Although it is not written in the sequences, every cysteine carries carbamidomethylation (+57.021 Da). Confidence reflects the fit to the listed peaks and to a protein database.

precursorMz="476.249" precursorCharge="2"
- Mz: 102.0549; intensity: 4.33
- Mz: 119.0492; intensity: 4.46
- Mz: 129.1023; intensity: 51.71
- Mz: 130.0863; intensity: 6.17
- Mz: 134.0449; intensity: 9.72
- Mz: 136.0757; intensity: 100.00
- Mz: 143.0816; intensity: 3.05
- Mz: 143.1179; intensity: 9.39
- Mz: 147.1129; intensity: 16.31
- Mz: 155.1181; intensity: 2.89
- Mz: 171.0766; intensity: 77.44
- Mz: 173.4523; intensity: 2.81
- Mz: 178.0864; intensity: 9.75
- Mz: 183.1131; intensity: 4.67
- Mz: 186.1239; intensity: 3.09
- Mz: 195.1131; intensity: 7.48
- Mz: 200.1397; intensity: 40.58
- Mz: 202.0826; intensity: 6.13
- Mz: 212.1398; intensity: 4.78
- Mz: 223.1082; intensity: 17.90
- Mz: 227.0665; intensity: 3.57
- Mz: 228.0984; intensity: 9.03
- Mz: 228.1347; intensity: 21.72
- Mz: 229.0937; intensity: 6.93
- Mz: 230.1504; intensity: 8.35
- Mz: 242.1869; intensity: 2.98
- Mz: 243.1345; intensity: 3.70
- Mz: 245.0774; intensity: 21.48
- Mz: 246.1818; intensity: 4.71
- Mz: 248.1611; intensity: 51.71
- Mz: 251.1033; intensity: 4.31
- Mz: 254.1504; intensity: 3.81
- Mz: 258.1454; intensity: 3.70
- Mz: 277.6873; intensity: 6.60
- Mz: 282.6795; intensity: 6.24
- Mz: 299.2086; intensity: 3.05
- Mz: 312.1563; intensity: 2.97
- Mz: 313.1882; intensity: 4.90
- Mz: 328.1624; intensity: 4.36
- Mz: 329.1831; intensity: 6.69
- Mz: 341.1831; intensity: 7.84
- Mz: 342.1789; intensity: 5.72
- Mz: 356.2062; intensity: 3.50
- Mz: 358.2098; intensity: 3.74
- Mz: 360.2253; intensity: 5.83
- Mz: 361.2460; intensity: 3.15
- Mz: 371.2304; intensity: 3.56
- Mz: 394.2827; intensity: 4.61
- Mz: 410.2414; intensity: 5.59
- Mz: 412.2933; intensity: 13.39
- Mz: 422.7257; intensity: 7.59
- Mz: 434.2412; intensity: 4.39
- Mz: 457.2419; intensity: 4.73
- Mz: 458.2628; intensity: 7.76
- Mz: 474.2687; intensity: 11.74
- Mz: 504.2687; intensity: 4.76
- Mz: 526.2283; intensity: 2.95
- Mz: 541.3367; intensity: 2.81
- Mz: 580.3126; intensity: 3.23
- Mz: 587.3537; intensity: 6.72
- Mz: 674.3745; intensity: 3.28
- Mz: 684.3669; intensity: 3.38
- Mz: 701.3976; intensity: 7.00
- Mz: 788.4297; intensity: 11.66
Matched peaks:
ion	m/z
y1 +K	147.1129
y2 +V	246.1818
y3 +N	360.2253
y4 +N	474.2687
y5 +I	587.3537
y6 +N	701.3976
y7 +S	788.4297
b2 +YS	251.1033
y1-H2O	129.1023
y1-NH3	130.0863
y4-NH3	457.2419
y6-NH3	684.3669
a2	223.1082
internal NNV	328.1624
internal NIN	342.1789
imm(Y)	136.0757
Matches:
1) YSNINNVK | 0.99
Modified residues: none
Chemical formula: C41H66N12O14
Calculated monoisotopic mass: 950.4821 Da
Explained intensity: 37%
Bonds covered: 7 of 7
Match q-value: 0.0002
Residues whose order the peaks leave open: none

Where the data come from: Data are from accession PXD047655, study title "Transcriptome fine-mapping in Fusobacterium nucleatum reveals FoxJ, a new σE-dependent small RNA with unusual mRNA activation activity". Derived from Fusobacterium nucleatum subsp. nucleatum ATCC 23726. Sample conditions: strain: ATCC 23726; material: cells; genome: NZ_CP028109.1. Protein cleavage by trypsin. Recorded with HCD fragmentation (instrument: Orbitrap Fusion).